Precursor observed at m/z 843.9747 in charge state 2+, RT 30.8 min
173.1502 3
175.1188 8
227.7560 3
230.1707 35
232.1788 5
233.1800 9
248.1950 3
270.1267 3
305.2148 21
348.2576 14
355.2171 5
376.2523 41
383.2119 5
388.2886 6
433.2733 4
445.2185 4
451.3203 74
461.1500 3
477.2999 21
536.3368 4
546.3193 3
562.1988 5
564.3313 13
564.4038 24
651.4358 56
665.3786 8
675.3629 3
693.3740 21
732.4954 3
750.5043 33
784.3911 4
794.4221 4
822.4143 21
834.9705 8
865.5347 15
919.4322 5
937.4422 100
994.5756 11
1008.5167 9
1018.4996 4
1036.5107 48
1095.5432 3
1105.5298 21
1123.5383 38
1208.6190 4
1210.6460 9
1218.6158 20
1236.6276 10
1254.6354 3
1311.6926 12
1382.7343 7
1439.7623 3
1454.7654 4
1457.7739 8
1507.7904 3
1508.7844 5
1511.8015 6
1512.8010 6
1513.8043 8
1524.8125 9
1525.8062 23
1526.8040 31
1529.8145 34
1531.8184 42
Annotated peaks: cleaved tag = 305.2148, a1 = 348.2576, b1 = 376.2523, y5^2+ = 433.2733, y1 = 451.3203, internal SEED = 461.1500, b2 = 477.2999, a3 = 536.3368, b3-18 = 546.3193, b3 = 564.3313, y2 = 564.4038, y3 = 651.4358, a4 = 665.3786, b4-18 = 675.3629, b4 = 693.3740, y4-18 = 732.4954, y4 = 750.5043, a5 = 794.4221, b5 = 822.4143, precursor-18^2+ = 834.9705, y5 = 865.5347, b6-18 = 919.4322, b6 = 937.4422, y6 = 994.5756, a7 = 1008.5167, b7-18 = 1018.4996, b7 = 1036.5107, a8 = 1095.5432, b8-18 = 1105.5298, b8 = 1123.5383, y8 = 1210.6460, b9-18 = 1218.6158, b9 = 1236.6276, y9 = 1311.6926
Candidate sequences:
1. [TMTpro]-ATSEEDVSIK[TMTpro]: very strong, 99%
Molecular formula: C60[13C]14H125N13[15N]4O26 | Error: +0.9 ppm | Explained intensity: 70% | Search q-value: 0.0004 | Protein match: Telomere-associated protein RIF1 (RIF1, Q5UIP0) | Position in protein: 1606-1615 | Protein's organism: Homo sapiens | Precursor neutral mass: 1685.935 Da | Residues whose order the peaks leave open: none

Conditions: Origin (species): Homo sapiens. Recorded for this sample: material: cells. Proteins were subjected to digestion with trypsin. For these spectra the fragmentation method was HCD.